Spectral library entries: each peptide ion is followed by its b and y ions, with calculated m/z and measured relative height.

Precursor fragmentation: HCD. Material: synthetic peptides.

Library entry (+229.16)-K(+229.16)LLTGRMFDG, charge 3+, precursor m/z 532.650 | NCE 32
	294.218=100 = b1^2
	407.302=100 = b3^2
	350.760=87 = b2^2
	783.345=56 = y7
	457.826=50 = b4^2
	191.066=37 = y2
	896.429=31 = y8
	1009.514=31 = y9
	486.336=25 = b5^2
	338.135=12 = y3
	564.387=6 = b6^2

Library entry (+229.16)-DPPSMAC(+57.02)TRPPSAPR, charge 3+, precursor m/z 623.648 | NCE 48
	345.197=100 = b1
	624.346=54 = y6
	175.119=40 = y1
	626.335=28 = b4
	442.250=22 = b2
	527.294=17 = y5
	272.172=15 = y2
	762.874=15 = y14^2
	757.375=10 = b5
	714.348=8 = y13^2
	763.868=8 = b12^2
	343.209=6 = y3
	828.412=6 = b6
	430.241=5 = y4
	312.677=3 = y6^2
	441.251=3 = y8^2
	623.299=3 = b9^2
	665.821=3 = y12^2
	556.785=2 = y10^2
	622.305=1 = y11^2

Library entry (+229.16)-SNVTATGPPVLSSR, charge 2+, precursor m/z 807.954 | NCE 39
	431.245=100 = b2
	860.468=84 = b7
	317.202=56 = b1
	530.314=55 = b3
	631.361=52 = b4
	175.119=51 = y1
	1085.595=42 = y11
	702.398=40 = b5
	812.462=39 = y8
	803.446=34 = b6
	755.441=31 = y7
	913.510=29 = y9
	984.547=28 = y10
	349.183=17 = y3
	462.267=16 = y4
	658.388=14 = y6
	1298.706=13 = y13
	262.151=12 = y2
	1184.663=12 = y12
	1153.641=7 = b10
	1440.790=5 = b13
	957.520=4 = b8
	378.224=3 = y7^2
	561.336=3 = y5
	457.259=2 = y9^2
	1054.573=2 = b9

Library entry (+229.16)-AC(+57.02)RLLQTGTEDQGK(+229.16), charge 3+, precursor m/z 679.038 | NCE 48
	433.297=100 = y2
	301.207=72 = b1
	309.173=57 = b3^2
	461.238=57 = b2
	376.276=55 = y1
	561.356=50 = y3
	676.383=22 = y4
	617.339=20 = b3
	486.287=18 = b6^2
	843.507=15 = b5
	737.880=13 = b11^2
	422.257=10 = b5^2
	565.321=10 = b8^2
	805.425=10 = y5
	680.366=8 = b10^2
	536.810=7 = b7^2
	730.423=7 = b4
	963.494=7 = y7
	906.473=5 = y6
	217.152=3 = y2^2
	971.566=3 = b6

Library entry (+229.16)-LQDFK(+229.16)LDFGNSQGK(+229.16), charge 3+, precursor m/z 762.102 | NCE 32
	762.431=100 = y5
	659.892=14 = b7^2
	586.340=5 = b3
	849.983=4 = y11^2
	966.521=4 = y7
	343.254=2 = b1
	433.297=2 = y2
	733.426=2 = b8^2
	819.452=2 = y6
	545.837=1 = b5^2
	602.379=1 = b6^2
	648.388=1 = y4
	818.959=1 = b10^2
	971.525=1 = y13^2

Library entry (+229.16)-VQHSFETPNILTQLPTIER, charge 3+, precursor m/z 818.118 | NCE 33
	635.325=100 = b9^2
	957.536=91 = y8
	615.346=87 = y5
	691.867=55 = b10^2
	529.777=54 = b7^2
	479.253=51 = b6^2
	1070.620=47 = y9
	1058.547=35 = b7
	728.430=32 = y6
	856.489=29 = y7
	341.198=26 = b4^2
	594.356=18 = b3
	681.388=17 = b4
	1394.800=16 = y12
	457.297=15 = b2
	175.119=13 = y1
	748.409=13 = b11^2
	414.732=12 = b5^2
	297.682=9 = b3^2
	578.303=9 = b8^2
	828.457=9 = b5
	1183.704=9 = y10
	697.904=8 = y12^2
	329.239=5 = b1
	798.933=5 = b12^2
	1269.642=5 = b9
	1297.747=5 = y11
	304.162=4 = y2
	308.177=4 = y5^2
	518.293=4 = y4
	1495.811=3 = b11
	417.246=2 = y3
	649.377=2 = y11^2
	862.962=2 = b13^2
	1382.727=2 = b10
	919.504=1 = b14^2

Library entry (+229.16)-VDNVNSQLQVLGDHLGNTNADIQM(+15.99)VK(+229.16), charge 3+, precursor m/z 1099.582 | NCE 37
	376.276=100 = y1
	444.266=79 = b2
	986.510=77 = b7
	771.420=56 = b5
	657.377=55 = b4
	1227.653=46 = b9
	874.960=39 = b14^2
	475.344=33 = y2
	858.452=28 = b6
	1326.721=26 = b10
	329.239=24 = b1
	1017.034=17 = b17^2
	1067.558=17 = b18^2
	1217.612=15 = b21^2
	1611.854=15 = b13
	931.502=14 = b15^2
	1035.546=13 = y17^2
	750.438=12 = y4
	863.522=11 = y5
	1435.741=11 = y11
	1439.806=11 = b11
	622.380=10 = y3
	960.013=10 = b16^2
	1049.586=9 = y7
	843.446=6 = y13^2

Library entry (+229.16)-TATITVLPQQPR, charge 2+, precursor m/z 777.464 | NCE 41
	717.434=100 = b5
	503.303=97 = b3
	331.218=84 = b1
	402.255=67 = b2
	625.342=66 = y5
	272.172=63 = y2
	616.387=58 = b4
	816.503=52 = b6
	938.542=30 = y8
	929.587=29 = b7
	175.119=28 = y1
	738.426=23 = y6
	1223.711=17 = y11
	837.494=16 = y7
	1051.626=15 = y9
	1152.674=15 = y10
	400.230=14 = y3
	528.289=5 = y4
	1154.698=3 = b9
	1282.757=1 = b10

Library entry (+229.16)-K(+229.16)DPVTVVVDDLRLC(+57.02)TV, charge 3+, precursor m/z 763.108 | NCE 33
	351.731=100 = b2^2
	761.434=21 = y6
	763.945=20 = b10^2
	599.384=18 = b7^2
	549.850=15 = b6^2
	500.316=13 = b5^2
	1090.556=9 = y9
	1585.862=8 = y14
	449.792=7 = b4^2
	876.461=5 = y7
	991.488=5 = y8
	1189.625=5 = y10
	648.918=4 = b8^2
	702.455=4 = b2
	706.432=4 = b9^2
	1288.693=3 = y11
	219.134=2 = y2
	294.218=2 = b1^2
	648.350=2 = y5
	820.487=2 = b11^2

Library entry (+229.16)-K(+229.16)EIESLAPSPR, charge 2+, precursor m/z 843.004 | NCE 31
	1229.751=100 = b7
	727.410=78 = y7
	958.597=72 = b4
	456.257=60 = y4
	615.379=57 = b7^2
	716.471=45 = b2
	1158.714=45 = b6
	587.428=43 = b1
	1098.579=38 = y10
	969.536=36 = y9
	272.172=29 = y2
	527.294=25 = y5
	707.421=25 = b9^2
	1045.629=21 = b5
	1413.835=21 = b9
	856.452=19 = y8
	579.860=18 = b6^2
	1510.888=17 = b10
	829.555=16 = b3
	175.119=15 = y1
	523.318=12 = b5^2
	640.378=10 = y6
	663.905=7 = b8^2

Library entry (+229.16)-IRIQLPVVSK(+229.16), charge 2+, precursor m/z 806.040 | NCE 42
	758.497=100 = y5
	463.308=91 = y2
	376.276=82 = y1
	343.254=48 = b1
	562.376=46 = y3
	499.355=45 = b2
	740.498=34 = b4
	475.821=22 = b6^2
	871.581=22 = y6
	853.582=18 = b5
	612.439=17 = b3
	1049.703=12 = b7
	1235.804=12 = b9
	1112.724=11 = y8
	1148.772=11 = b8
	525.355=9 = b7^2
	634.916=8 = y9^2
	661.445=8 = y4
	999.640=8 = y7
	574.889=3 = b8^2

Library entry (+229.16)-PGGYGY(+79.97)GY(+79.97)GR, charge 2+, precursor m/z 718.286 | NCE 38
	175.119=100 = y1
	661.351=56 = b5
	441.266=53 = b3
	232.140=51 = y2
	604.329=49 = b4
	961.402=48 = b7
	384.244=46 = b2
	1261.453=38 = b9
	904.380=29 = b6
	832.243=28 = y6
	1109.349=25 = y9
	532.192=24 = y4
	1052.328=19 = y8
	995.306=15 = y7
	1204.432=15 = b8
	475.170=9 = y3
	775.221=9 = y5
	327.223=4 = b1